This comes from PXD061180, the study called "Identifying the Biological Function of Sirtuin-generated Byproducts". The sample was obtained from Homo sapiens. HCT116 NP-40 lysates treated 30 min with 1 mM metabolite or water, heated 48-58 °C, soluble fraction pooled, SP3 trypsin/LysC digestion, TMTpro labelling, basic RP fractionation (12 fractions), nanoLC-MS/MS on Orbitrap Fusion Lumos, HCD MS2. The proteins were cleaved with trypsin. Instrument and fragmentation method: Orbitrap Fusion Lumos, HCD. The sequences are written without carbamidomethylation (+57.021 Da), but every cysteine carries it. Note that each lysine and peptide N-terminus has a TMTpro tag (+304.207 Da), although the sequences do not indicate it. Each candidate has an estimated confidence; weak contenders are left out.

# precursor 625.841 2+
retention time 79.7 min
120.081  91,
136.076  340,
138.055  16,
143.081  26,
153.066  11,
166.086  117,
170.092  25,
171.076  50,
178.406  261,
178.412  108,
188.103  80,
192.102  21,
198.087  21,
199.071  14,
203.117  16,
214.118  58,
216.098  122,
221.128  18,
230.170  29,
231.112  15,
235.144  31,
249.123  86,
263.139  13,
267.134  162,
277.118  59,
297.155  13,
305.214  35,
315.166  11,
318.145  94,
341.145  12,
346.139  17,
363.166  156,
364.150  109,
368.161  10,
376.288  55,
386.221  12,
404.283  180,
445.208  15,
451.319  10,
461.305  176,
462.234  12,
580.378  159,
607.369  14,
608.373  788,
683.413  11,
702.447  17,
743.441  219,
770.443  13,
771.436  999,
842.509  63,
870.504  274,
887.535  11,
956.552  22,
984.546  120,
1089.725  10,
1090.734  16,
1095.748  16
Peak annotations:
* 166.086 = y1
* 267.134 = y2
* 404.283 = b1
* 461.305 = b2
* 608.373 = b3
* 771.436 = b4
* 870.504 = b5
* 984.546 = b6
* 249.123 = y2-H2O
* 363.166 = y3-H2O
* 364.150 = y3-NH3
* 462.234 = y4-H2O
* 376.288 = a1
* 580.378 = a3
* 743.441 = a4
* 842.509 = a5
* 956.552 = a6
* 188.103 = int NT-CO
* 198.087 = int NT-H2O
* 214.118 = int VN
* 216.098 = int NT
* 235.144 = int YV-CO
* 263.139 = int YV
* 297.155 = int VNT-H2O
* 315.166 = int VNT
* 368.161 = int GFY
* 120.081 = imm(F)
* 136.076 = imm(Y)
* 305.214 = intact tag
Sequence: VGFYVNTF (99%)
Elemental formula: C55[13C]7H88N10[15N]2O15; Matched intensity: 83%; Bond coverage: 7 of 7; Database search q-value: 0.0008; Measured neutral mass: 1249.667 Da; Specificity: one end was not made by the enzyme